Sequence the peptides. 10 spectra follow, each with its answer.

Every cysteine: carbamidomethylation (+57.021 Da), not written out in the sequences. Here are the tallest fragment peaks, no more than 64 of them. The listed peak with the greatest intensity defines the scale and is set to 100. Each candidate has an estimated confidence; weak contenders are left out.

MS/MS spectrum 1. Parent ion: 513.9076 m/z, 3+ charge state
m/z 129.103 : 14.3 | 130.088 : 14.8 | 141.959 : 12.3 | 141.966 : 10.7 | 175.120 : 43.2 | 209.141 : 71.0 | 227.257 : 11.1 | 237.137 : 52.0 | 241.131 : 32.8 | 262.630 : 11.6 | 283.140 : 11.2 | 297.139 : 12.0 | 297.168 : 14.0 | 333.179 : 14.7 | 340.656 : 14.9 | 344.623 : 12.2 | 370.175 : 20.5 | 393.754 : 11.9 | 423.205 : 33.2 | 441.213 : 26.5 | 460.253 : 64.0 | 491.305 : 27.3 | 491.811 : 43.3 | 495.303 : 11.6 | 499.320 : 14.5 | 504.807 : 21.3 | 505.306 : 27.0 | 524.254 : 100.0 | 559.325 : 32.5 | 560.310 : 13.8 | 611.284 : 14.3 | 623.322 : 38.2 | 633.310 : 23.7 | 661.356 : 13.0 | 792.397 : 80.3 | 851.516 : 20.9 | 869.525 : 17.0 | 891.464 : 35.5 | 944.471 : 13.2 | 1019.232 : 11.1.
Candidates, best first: {"SPNAASTSSNVTM(+15.99)TR": "90%"}
Identified fragments: 175.120: y1; 262.630: y4(2+); 283.140: int. PNA; 370.175: b4; 423.205: y3; 441.213: b5; 460.253: y4-CH4SO; 524.254: y4; 559.325: y5-CH4SO; 611.284: b7-H2O; 623.322: y5

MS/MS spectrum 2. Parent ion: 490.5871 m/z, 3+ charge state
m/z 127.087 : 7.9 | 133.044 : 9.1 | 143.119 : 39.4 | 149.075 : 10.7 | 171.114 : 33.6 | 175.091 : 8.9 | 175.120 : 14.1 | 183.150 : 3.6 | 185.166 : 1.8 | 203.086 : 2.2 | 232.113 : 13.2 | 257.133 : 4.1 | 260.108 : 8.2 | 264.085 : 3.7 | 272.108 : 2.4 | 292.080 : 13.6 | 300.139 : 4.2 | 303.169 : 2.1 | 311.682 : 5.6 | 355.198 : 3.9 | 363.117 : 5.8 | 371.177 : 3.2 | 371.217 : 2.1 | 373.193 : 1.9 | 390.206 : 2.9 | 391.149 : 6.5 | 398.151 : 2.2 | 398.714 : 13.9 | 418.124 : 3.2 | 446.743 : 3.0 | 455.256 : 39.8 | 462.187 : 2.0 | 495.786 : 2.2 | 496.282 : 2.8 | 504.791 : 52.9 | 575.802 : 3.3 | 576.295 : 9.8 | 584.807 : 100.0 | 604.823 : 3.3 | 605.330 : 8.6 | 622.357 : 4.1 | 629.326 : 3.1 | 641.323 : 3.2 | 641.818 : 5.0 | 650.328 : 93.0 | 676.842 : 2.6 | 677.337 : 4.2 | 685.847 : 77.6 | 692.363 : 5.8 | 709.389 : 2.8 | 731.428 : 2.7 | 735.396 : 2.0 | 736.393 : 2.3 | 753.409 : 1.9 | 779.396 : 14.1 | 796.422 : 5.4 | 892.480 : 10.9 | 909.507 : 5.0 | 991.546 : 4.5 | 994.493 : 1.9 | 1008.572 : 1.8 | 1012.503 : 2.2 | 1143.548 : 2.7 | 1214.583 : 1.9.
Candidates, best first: {"VAMCVLSSPHGRR": "99%"}
Identified fragments: 133.044: immonium C(cam); 143.119: a2; 171.114: b2; 175.091: int. AM-CO; 175.120: y1; 203.086: int. AM; 232.113: int. CV-CO; 260.108: int. CV; 264.085: int. MC-CO; 292.080: int. MC; 303.169: y5-NH3(2+); 311.682: y5(2+); 355.198: y6(2+); 363.117: int. AMC; 371.217: y3-NH3; 373.193: int. CVL; 390.206: y7-NH3(2+); 391.149: int. MCV; 398.714: y7(2+); 446.743: y8-NH3(2+); 455.256: y8(2+); 462.187: b4; 495.786: y9-H2O(2+); 496.282: y9-NH3(2+); 504.791: y9(2+); 575.802: y10-H2O(2+); 576.295: y10-NH3(2+); 584.807: y10(2+); 605.330: y5-NH3; 622.357: y5; 641.323: y11-H2O(2+); 641.818: y11-NH3(2+); 650.328: y11(2+); 676.842: y12-H2O(2+); 677.337: y12-NH3(2+); 685.847: y12(2+); 692.363: y6-NH3; 709.389: y6; 779.396: y7-NH3; 796.422: y7; 892.480: y8-NH3; 909.507: y8; 991.546: y9-NH3; 1008.572: y9

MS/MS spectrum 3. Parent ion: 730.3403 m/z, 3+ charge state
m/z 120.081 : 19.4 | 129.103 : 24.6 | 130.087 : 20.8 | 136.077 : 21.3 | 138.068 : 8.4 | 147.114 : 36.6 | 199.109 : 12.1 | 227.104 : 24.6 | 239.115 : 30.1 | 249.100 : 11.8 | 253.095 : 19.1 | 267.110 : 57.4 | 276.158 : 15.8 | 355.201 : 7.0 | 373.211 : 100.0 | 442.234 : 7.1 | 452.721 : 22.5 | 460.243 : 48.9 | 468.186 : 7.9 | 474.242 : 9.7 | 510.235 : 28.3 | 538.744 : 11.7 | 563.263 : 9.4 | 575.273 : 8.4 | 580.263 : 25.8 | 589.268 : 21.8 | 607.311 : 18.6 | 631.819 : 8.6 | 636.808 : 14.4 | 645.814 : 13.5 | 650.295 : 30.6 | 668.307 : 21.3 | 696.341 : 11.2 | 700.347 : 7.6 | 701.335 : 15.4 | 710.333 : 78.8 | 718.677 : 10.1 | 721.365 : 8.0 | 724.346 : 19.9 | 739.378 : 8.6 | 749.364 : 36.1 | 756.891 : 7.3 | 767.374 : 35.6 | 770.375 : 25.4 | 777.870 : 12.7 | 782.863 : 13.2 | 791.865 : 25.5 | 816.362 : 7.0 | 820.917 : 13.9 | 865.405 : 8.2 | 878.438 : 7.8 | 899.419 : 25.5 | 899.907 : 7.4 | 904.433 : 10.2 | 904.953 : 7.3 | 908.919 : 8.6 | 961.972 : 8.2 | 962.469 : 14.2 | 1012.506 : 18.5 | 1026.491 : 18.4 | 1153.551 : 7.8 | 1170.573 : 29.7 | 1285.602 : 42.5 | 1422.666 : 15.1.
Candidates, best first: {"HENSLSVHDGTLEYFSPEK": "99%"}
Identified fragments: 120.081: immonium F; 129.103: y1-H2O; 130.087: y1-NH3; 136.077: immonium Y; 147.114: y1; 199.109: int. PE-CO; 227.104: int. PE; 239.115: a2; 249.100: b2-H2O; 253.095: int. HD; 267.110: b2; 276.158: y2; 355.201: y3-H2O; 373.211: y3; 442.234: y4-H2O; 452.721: b8(2+); 460.243: y4; 468.186: b4; 510.235: b9(2+); 538.744: b10(2+); 563.263: b5-H2O; 580.263: b11-H2O(2+); 589.268: b11(2+); 607.311: y5; 636.808: b12-H2O(2+); 645.814: b12(2+); 650.295: b6-H2O; 668.307: b6; 701.335: b13-H2O(2+); 710.333: b13(2+); 724.346: p-H2O(3+); 739.378: a7; 749.364: b7-H2O; 767.374: b7; 770.375: y6; 782.863: b14-H2O(2+); 791.865: b14(2+); 865.405: b15(2+); 899.419: y7; 899.907: b16-H2O(2+); 904.433: b8; 904.953: y16(2+); 908.919: b16(2+); 961.972: y17(2+); 962.469: y17(2+) 13C; 1012.506: y8; 1026.491: y18(2+); 1153.551: y10-NH3; 1170.573: y10; 1285.602: y11; 1422.666: y12

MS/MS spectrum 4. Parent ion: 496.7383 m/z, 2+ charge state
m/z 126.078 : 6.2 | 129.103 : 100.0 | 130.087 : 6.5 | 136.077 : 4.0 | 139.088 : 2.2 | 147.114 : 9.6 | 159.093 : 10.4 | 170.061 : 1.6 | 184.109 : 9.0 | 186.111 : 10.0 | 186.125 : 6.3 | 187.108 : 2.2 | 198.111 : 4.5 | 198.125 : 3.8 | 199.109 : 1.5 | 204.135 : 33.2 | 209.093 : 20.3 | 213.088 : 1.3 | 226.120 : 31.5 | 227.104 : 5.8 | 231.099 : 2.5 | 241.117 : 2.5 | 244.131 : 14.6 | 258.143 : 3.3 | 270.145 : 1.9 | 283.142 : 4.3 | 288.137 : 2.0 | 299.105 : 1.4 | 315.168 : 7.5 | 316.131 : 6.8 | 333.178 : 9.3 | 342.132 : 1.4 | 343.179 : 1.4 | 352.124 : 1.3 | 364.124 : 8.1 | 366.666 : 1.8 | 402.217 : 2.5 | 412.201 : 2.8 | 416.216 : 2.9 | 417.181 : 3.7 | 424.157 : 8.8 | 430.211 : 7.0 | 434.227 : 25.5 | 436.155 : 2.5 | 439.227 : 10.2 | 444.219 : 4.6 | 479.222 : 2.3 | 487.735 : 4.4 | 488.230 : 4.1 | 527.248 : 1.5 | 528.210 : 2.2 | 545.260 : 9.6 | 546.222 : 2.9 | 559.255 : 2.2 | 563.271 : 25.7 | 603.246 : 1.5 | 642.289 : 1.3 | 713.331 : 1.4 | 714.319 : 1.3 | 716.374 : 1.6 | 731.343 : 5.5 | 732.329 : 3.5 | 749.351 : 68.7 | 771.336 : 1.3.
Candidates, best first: {"KEWESEGK": "90%", "KLCEEEGK": "5%"}
Different peptides fit this precursor.
Identified fragments, taking the likeliest candidate: 129.103: y1-H2O; 130.087: y1-NH3; 147.114: y1; 159.093: immonium W; 186.125: y2-H2O; 187.108: y2-NH3; 204.135: y2; 241.117: b2-NH3; 258.143: b2; 315.168: y3-H2O; 333.178: y3; 444.219: b3; 487.735: p-H2O(2+); 488.230: p-NH3(2+); 642.289: b5-H2O; 771.336: b6-H2O

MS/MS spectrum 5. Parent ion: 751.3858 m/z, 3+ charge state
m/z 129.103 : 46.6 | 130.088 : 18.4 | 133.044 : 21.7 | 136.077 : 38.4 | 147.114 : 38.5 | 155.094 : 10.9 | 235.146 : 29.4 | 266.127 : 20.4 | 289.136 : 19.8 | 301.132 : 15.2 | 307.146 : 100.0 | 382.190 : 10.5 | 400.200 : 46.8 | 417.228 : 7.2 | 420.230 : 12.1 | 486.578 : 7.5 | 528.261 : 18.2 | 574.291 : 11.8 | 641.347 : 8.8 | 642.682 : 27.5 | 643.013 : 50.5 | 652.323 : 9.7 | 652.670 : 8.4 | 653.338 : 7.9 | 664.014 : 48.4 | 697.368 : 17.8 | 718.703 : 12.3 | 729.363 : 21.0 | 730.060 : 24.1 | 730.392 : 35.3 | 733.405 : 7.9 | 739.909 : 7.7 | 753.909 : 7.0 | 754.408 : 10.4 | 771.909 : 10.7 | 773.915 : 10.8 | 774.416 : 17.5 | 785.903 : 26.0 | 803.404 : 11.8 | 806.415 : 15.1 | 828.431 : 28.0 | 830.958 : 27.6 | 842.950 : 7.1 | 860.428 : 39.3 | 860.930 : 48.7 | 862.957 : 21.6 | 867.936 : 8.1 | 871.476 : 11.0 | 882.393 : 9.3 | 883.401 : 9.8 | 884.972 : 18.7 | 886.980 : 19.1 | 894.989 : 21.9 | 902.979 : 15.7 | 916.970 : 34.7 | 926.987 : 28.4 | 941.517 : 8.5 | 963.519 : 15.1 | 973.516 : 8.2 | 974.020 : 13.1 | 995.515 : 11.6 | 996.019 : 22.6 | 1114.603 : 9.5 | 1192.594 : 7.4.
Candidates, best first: {"VYHQLM(+15.99)GHRPQLENLLCK": "99%"}
Identified fragments: 129.103: y1-H2O; 130.088: y1-NH3; 133.044: immonium C(cam); 136.077: immonium Y; 147.114: y1; 235.146: a2; 289.136: y2-H2O; 307.146: y2; 382.190: b3-H2O; 400.200: b3; 420.230: y3; 528.261: b4; 641.347: b5; 664.014: y16(3+); 730.060: p-CH4SO(3+); 730.392: p-CH4SO(3+) 13C; 774.416: y13-CH4SO(2+); 803.404: b13(2+); 806.415: y13(2+); 830.958: y14-CH4SO(2+); 860.428: b14(2+); 860.930: b14(2+) 13C; 862.957: y14(2+); 871.476: y7-H2O; 894.989: y15-CH4SO(2+); 916.970: b15(2+); 926.987: y15(2+); 963.519: y16-CH4SO(2+); 973.516: b16(2+); 974.020: b16(2+) 13C; 995.515: y16(2+); 996.019: y16(2+) 13C; 1114.603: y9

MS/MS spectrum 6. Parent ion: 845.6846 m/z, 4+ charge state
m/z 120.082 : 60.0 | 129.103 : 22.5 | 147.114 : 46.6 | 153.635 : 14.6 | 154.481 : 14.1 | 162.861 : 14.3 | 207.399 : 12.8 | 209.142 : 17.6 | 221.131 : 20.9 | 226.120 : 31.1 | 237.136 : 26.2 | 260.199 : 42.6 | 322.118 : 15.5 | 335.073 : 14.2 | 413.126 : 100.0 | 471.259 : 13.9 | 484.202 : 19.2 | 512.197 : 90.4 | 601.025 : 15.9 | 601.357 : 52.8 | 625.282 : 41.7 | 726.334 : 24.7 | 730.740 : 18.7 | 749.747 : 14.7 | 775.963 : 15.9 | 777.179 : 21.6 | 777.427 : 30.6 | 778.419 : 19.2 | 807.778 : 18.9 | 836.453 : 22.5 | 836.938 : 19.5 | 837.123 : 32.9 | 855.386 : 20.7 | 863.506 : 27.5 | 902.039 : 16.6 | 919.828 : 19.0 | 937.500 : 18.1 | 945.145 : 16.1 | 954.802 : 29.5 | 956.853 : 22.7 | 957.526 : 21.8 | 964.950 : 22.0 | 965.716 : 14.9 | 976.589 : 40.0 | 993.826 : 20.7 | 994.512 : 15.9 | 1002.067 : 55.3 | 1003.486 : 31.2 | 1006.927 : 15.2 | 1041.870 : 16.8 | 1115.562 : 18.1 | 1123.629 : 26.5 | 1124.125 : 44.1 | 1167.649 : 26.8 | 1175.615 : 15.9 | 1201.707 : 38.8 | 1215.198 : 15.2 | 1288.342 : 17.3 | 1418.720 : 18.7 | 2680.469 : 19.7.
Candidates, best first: {"DCHVLTFSSSGSVSDHLVLHPQLATGNFIIK": "99%"}
Identified fragments: 120.082: immonium F; 129.103: y1-H2O; 147.114: y1; 209.142: int. HV-CO; 226.120: int. PQ; 237.136: int. HV; 260.199: y2; 413.126: b3; 484.202: a4; 512.197: b4; 601.025: y16(3+); 601.357: y11(2+); 625.282: b5; 726.334: b6; 775.963: y14(2+); 836.453: y24(3+); 855.386: b7-H2O; 863.506: y8; 956.853: y27(3+); 964.950: b18(2+); 976.589: y9; 1002.067: y18(2+); 1123.629: y21(2+); 1124.125: y21(2+) 13C; 1201.707: y11

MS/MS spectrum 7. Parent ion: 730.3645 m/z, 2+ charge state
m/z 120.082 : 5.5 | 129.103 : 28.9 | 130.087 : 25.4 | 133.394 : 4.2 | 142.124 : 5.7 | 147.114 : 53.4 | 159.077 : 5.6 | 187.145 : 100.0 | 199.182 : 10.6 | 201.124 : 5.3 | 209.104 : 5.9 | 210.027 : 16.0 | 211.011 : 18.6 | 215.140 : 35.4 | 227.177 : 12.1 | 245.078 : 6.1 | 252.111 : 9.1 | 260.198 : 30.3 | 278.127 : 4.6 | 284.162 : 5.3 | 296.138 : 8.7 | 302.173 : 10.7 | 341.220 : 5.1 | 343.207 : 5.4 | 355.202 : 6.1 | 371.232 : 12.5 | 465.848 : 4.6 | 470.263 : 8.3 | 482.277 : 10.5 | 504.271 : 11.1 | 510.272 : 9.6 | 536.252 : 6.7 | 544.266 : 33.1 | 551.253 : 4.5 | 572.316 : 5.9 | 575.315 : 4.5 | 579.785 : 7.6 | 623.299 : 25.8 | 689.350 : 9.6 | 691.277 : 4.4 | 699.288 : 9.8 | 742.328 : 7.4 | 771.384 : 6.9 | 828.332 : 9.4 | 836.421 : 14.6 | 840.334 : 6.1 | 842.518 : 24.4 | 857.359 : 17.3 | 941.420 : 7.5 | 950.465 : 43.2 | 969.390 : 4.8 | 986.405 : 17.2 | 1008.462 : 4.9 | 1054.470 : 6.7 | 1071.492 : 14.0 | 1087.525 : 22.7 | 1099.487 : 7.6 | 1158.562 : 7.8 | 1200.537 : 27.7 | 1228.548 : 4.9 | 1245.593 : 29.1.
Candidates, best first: {"TISAHNFNADEIK": "99%"}
Identified fragments: 120.082: immonium F; 129.103: y1-H2O; 130.087: y1-NH3; 147.114: y1; 159.077: int. SA; 187.145: a2; 201.124: int. IS; 209.104: int. AH; 215.140: b2; 245.078: int. DE; 252.111: int. HN; 260.198: y2; 278.127: int. SAH-H2O; 284.162: b3-H2O; 296.138: int. SAH; 302.173: b3; 355.202: b4-H2O; 371.232: y3-H2O; 482.277: a5; 504.271: y4; 510.272: b5; 536.252: b10(2+); 544.266: y9(2+); 579.785: y10(2+); 623.299: y11(2+); 689.350: y6; 771.384: b7; 836.421: y7; 950.465: y8; 1054.470: b10-NH3; 1071.492: b10; 1087.525: y9; 1158.562: y10; 1200.537: b11; 1245.593: y11

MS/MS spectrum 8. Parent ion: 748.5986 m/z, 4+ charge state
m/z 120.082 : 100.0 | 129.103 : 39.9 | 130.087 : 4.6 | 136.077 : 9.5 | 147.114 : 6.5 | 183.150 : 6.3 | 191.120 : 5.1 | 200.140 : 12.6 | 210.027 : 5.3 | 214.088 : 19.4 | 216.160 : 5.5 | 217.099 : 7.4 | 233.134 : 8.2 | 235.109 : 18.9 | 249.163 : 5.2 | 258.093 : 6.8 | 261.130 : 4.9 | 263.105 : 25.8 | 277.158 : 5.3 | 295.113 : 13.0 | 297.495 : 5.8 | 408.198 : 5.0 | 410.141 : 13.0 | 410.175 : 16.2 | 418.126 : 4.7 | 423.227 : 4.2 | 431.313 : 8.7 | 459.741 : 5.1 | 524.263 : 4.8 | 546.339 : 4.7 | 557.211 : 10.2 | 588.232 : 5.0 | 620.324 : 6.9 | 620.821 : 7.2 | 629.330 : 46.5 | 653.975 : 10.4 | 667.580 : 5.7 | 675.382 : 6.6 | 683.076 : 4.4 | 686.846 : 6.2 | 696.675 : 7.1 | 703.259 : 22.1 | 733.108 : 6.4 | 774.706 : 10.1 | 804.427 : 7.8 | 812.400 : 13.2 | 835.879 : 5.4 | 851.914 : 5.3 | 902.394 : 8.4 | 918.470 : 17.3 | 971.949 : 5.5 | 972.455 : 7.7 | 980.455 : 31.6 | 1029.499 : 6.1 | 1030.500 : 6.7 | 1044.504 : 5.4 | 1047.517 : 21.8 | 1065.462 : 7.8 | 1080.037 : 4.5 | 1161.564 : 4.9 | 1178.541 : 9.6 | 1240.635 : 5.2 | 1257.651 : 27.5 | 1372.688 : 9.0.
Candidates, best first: {"FDFM(+15.99)LYAKPCCAVDPIENEEDRKK": "99%"}
Identified fragments: 120.082: immonium F; 129.103: y1-H2O; 130.087: y1-NH3; 136.077: immonium Y; 147.114: y1; 200.140: int. AK; 216.160: y3(2+); 233.134: int. M(+15.99)L-CO; 235.109: a2; 249.163: int. LY-CO; 258.093: int. PC; 261.130: int. M(+15.99)L; 263.105: b2; 277.158: int. LY; 295.113: int. FM(+15.99); 408.198: int. FM(+15.99)L; 410.141: int. DFM(+15.99); 410.175: b3; 418.126: int. PCC; 431.313: y3; 459.741: y7(2+); 524.263: y8(2+); 546.339: y4; 557.211: b4; 588.232: int. PCCAV; 620.324: y10-H2O(2+); 620.821: y10-NH3(2+); 629.330: y10(2+); 653.975: y16(3+); 675.382: y5; 683.076: y22(4+); 686.846: y11(2+); 696.675: y17(3+); 703.259: int. PCCAVD; 774.706: y19(3+); 804.427: y6; 812.400: y20(3+); 851.914: y14(2+); 918.470: y7; 971.949: y16-NH3(2+); 972.455: y16-NH3(2+) 13C; 980.455: y16(2+); 1029.499: y8-H2O; 1030.500: y8-H2O 13C; 1044.504: y17(2+); 1047.517: y8; 1161.564: y19(2+); 1240.635: y10-NH3; 1257.651: y10; 1372.688: y11

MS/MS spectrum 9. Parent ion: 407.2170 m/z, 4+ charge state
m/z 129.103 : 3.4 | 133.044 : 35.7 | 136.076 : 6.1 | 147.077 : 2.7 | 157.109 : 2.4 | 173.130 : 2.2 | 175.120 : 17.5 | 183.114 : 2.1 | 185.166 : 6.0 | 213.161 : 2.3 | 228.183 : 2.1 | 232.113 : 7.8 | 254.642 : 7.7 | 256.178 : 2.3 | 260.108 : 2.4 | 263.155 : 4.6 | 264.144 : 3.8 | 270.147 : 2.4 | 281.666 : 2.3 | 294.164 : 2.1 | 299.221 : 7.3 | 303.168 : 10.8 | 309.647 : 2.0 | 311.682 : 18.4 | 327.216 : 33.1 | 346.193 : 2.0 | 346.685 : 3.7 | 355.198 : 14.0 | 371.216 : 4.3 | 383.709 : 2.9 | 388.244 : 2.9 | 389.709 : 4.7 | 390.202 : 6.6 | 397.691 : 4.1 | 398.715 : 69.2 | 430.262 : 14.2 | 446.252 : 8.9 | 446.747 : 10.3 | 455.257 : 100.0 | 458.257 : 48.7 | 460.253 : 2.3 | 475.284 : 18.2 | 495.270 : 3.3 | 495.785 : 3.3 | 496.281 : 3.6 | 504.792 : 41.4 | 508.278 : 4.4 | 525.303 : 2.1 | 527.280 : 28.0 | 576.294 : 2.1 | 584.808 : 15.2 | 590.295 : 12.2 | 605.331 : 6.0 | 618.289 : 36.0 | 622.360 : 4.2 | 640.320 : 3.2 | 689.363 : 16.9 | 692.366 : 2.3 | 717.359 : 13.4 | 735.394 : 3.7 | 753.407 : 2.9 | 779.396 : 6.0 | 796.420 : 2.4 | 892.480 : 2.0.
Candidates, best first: {"RVAMCVLSSPHGRR": "99%"}
Identified fragments: 133.044: immonium C(cam); 157.109: y1-H2O; 175.120: y1; 185.166: int. VL-CO; 213.161: int. VL; 228.183: a2; 232.113: int. CV-CO; 254.642: y4-NH3(2+); 256.178: b2; 260.108: int. CV; 263.155: y4(2+); 299.221: a3; 303.168: y5-NH3(2+); 309.647: b5(2+); 311.682: y5(2+); 327.216: b3; 346.193: y6-H2O(2+); 346.685: y6-NH3(2+); 355.198: y6(2+); 371.216: y3-NH3; 388.244: y3; 389.709: y7-H2O(2+); 398.715: y7(2+); 430.262: a4; 446.252: y8-H2O(2+); 446.747: y8-NH3(2+); 455.257: y8(2+); 458.257: b4; 495.785: y9-H2O(2+); 496.281: y9-NH3(2+); 504.792: y9(2+); 508.278: y4-NH3; 525.303: y4; 576.294: y10-NH3(2+); 584.808: y10(2+); 590.295: a5; 605.331: y5-NH3; 618.289: b5; 622.360: y5; 689.363: a6; 692.366: y6-NH3; 717.359: b6; 779.396: y7-NH3; 796.420: y7; 892.480: y8-NH3

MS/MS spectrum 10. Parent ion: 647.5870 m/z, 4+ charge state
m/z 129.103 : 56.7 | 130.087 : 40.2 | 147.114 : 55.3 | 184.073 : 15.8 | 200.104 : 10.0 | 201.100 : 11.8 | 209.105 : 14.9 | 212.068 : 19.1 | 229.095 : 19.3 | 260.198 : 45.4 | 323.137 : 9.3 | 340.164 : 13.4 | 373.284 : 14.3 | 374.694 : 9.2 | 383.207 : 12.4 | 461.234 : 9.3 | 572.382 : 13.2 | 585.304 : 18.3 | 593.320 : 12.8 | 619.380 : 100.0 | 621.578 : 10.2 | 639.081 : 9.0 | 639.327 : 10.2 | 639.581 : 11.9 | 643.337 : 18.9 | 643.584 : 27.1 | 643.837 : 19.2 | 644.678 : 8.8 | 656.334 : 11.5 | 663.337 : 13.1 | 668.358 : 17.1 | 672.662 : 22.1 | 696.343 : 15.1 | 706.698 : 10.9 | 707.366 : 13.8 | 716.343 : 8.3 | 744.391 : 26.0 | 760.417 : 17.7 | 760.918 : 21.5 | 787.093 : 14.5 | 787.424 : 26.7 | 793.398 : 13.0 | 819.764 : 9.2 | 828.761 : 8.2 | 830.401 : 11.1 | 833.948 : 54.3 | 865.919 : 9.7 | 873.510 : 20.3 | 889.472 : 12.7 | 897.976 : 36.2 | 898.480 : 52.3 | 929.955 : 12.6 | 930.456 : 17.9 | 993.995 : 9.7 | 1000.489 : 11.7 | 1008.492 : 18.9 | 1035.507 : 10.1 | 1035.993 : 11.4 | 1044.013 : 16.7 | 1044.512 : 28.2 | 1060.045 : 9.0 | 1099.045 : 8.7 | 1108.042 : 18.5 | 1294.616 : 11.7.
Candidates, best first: {"NNKIDAHQFFERVDTAEAQIIK": "99%"}
Identified fragments: 129.103: y1-H2O; 130.087: y1-NH3; 147.114: y1; 200.104: int. AQ; 201.100: a2; 209.105: int. AH; 212.068: b2-NH3; 229.095: b2; 260.198: y2; 340.164: b3-NH3; 373.284: y3; 461.234: b8(2+); 572.382: y5; 585.304: b5; 643.337: p-NH3(4+); 643.584: p-NH3(4+) 13C; 643.837: p-NH3(4+) 13C2; 644.678: y16(3+); 656.334: b6; 668.358: y17(3+); 672.662: b17(3+); 696.343: b18(3+); 706.698: y18(3+); 744.391: y19(3+); 760.417: y13(2+); 760.918: y13(2+) 13C; 787.093: y20(3+); 787.424: y20(3+) 13C; 793.398: b7; 833.948: y14(2+); 873.510: y8; 889.472: y15-NH3(2+); 897.976: y15(2+); 898.480: y15(2+) 13C; 1008.492: b17(2+); 1035.507: b18-NH3(2+); 1044.013: b18(2+); 1044.512: b18(2+) 13C; 1099.045: b19-H2O(2+); 1108.042: b19(2+)

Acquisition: Proteolysis: trypsin. Fragmentation was carried out by HCD, with Orbitrap Exploris 480 as the instrument.